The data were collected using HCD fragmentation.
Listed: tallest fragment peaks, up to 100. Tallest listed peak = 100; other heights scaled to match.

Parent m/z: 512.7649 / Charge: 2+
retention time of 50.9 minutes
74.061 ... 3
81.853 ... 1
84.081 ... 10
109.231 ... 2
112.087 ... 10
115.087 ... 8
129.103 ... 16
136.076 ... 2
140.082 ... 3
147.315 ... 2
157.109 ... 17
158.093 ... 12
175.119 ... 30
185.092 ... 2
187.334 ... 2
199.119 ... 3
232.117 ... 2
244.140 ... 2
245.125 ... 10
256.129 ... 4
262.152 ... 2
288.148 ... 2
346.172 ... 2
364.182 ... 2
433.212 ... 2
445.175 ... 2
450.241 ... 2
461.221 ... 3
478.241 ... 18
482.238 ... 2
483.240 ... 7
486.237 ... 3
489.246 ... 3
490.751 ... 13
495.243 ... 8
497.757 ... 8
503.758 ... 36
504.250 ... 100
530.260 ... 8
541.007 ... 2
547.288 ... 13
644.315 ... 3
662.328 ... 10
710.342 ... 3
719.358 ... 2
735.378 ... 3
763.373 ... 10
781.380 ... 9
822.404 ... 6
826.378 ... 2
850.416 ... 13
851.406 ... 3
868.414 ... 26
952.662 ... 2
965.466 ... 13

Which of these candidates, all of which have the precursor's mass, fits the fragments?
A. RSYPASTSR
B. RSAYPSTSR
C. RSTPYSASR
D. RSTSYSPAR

RSAYPSTSR, choice B.

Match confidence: 0.99
Annotation: 504.25 (prec-NH3++), 503.76 (prec-H2O++), 175.12 (y_1+), 868.41 (y_8+), 478.24 (b_4+), 157.11 (y_1-H2O+), 547.29 (y_5+), 850.42 (b_8+), 158.09 (y_1-NH3+), 245.13 (y_2-NH3+), 112.09 (immonium R-NH3), 662.33 (b_6+), 763.37 (b_7+), 781.38 (y_7+), 530.26 (y_5-NH3+), 710.34 (y_6+), 851.41 (y_8-NH3+), 644.32 (b_6-H2O+), 735.38 (a_7+), 74.06 (immonium T), 461.22 (b_4-NH3+), 244.14 (b_2+), 346.17 (y_3-NH3+), 288.15 (b_5++), 136.08 (immonium Y), 433.21 (y_4-NH3+), 185.09 (int PS), 262.15 (y_2+)